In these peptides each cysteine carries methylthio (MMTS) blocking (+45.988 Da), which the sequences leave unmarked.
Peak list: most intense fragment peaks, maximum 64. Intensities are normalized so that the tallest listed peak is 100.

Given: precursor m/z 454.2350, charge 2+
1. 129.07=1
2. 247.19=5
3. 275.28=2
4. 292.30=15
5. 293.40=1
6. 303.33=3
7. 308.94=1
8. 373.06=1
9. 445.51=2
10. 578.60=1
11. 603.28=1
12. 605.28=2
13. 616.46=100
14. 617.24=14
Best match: YKPSEQR
Conf.: 0.98
Runners-up: none close
Mods: none
Molecular formula: C39H62N12O13
Theoretical neutral mass: 906.4559 Da
Precursor error: -0.5 ppm
Explained intensity: 83%
Cleavages seen: 2 of 6
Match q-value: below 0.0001
Labelled peaks: 616.46 y5 | 292.30 b2 | 303.33 y2 | 605.28 b5 | 445.51 prec-H2O 2+ | 275.28 b2-NH3

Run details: The sample analysed here came from Bemisia tabaci. Recorded for this sample: material: whole adult insects; medium: cotton seedlings. Peptides were produced with trypsin as the protease. Recorded on LTQ Orbitrap Velos. Fragment m/z values are accurate only to about 0.5.